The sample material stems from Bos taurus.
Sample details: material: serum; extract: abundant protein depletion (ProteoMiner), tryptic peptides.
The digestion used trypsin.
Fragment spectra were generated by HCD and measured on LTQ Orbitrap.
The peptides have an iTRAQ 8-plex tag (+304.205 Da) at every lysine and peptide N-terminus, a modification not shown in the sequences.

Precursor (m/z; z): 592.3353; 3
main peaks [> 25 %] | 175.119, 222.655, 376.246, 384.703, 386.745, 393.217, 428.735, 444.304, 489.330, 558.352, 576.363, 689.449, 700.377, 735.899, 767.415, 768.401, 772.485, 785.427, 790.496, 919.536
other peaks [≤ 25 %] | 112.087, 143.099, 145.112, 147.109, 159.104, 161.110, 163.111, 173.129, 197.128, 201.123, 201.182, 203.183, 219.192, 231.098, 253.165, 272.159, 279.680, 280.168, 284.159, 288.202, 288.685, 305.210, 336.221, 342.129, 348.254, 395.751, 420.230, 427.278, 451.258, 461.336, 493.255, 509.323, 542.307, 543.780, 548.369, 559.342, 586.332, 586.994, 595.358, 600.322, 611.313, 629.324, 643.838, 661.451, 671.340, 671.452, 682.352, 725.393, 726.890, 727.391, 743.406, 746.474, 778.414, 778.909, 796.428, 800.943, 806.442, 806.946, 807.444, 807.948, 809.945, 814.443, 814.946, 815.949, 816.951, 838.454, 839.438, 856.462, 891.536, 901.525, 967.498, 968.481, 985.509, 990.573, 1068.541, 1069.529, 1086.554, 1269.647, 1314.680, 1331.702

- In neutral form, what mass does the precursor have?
  1773.984 Da, which is the difference m/z − 1.00728 multiplied by 3.

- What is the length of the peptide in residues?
  It contains 13 residues.

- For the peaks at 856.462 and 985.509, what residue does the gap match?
  The spacing comes out at 129.047. That corresponds to glutamate (E), residue mass 129.043.

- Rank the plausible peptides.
  ALSLTEAPEDLRR, very strong, 99%

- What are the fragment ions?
  immonium R-NH3 = 112.087, internal-LS-CO = 173.129, y(1) = 175.119, internal-LS = 201.123, y(3)++ = 222.655, internal-TE = 231.098, y(4)++ = 280.168, tag ion = 305.210, internal-PED = 342.129, a(1) = 348.254, b(1) = 376.246, y(6)-NH3++ = 384.703, y(6)++ = 393.217, y(3)-NH3 = 427.278, y(7)++ = 428.735, y(3) = 444.304, a(2) = 461.336, b(2) = 489.330, y(8)++ = 493.255, y(4)-NH3 = 542.307, y(9)++ = 543.780, a(3) = 548.369, b(3)-H2O = 558.352, b(3) = 576.363, parent-H2O+++ = 586.332, y(10)++ = 600.322, internal-PEDLR = 611.313, y(11)++ = 643.838, a(4) = 661.451, y(5)-NH3 = 671.340, b(4) = 689.449, y(12)++ = 700.377, y(6)-H2O = 767.415, y(6)-NH3 = 768.401, b(5)-H2O = 772.485, y(6) = 785.427, b(5) = 790.496, b(12)++ = 800.943, y(7)-H2O = 838.454, y(7)-NH3 = 839.438, y(7) = 856.462, b(6)-H2O = 901.525, b(6) = 919.536, y(8)-H2O = 967.498, y(8)-NH3 = 968.481, y(8) = 985.509, b(7) = 990.573, y(9)-H2O = 1068.541, y(9)-NH3 = 1069.529, y(9) = 1086.554, y(11)-NH3 = 1269.647, b(10) = 1331.702

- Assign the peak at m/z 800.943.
  Peak m/z 800.943 -> b(12)++: the first 12 residues (ALSLTEAPEDLR), charge 2+.

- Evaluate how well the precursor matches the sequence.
  The calculated m/z is 592.3370, so the error is -2.9 ppm.

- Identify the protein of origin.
  Complement C4 (C4, P01030), residues 1196 to 1208 (other genes whose proteins hold it: 1).

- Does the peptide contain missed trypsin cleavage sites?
  1 found, after R12.